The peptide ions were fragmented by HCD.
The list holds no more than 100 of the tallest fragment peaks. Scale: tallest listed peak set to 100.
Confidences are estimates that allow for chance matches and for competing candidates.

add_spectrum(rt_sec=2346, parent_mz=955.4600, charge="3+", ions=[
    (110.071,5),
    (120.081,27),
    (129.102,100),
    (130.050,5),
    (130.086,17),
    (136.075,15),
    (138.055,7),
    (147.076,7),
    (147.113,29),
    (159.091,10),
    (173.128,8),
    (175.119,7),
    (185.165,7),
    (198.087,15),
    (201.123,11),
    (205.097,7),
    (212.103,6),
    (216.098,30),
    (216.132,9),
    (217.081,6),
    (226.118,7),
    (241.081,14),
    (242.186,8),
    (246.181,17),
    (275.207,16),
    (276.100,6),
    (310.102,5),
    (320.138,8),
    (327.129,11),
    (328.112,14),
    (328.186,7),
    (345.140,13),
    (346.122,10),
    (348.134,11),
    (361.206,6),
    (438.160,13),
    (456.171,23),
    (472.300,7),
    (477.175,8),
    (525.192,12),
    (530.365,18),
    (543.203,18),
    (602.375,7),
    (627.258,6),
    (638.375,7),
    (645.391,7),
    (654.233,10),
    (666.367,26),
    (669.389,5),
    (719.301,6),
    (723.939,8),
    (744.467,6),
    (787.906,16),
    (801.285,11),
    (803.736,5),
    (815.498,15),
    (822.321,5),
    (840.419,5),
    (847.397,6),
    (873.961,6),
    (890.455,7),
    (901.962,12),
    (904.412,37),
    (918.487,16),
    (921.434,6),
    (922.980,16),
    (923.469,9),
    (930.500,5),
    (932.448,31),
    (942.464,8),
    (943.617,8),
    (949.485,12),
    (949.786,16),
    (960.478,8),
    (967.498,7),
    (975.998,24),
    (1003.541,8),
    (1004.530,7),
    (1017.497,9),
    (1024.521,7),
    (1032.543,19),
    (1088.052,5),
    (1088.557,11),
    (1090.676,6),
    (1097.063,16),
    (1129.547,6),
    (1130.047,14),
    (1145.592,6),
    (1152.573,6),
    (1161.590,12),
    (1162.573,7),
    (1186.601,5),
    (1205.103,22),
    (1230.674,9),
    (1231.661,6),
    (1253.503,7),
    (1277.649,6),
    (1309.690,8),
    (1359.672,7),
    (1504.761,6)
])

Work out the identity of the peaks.
mz,ion
129.102,y1-18
147.113,y1
120.081,Imm-F
975.998,y17^2
456.171,b4
1205.103,y21^2
1032.543,y18^2
543.203,b5
530.365,y5
130.086,y1-17
949.786,precursor-17^3
918.487,y16^2
275.207,y2
1097.063,y19^2
815.498,y8
328.112,b3
241.081,b2
438.160,b4-18
345.140,int ESQ
525.192,b5-18
1161.590,y20^2
1088.557,y19-17^2
327.129,int ESQ-18
801.285,b7
654.233,b6-18
346.122,int SEE
723.939,y13^2
645.391,y6
472.300,y9^2
602.375,y11^2
1152.573,y20-18^2
744.467,y7
1088.052,y19-18^2
310.102,b3-18

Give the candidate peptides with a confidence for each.
(-17.03)-QESQSEEIDC(+57.02)NDKDLFKAVDAALKK, probability 99%

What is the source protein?
Kininogen-1 (KNG1, P01042), residues 19 to 43.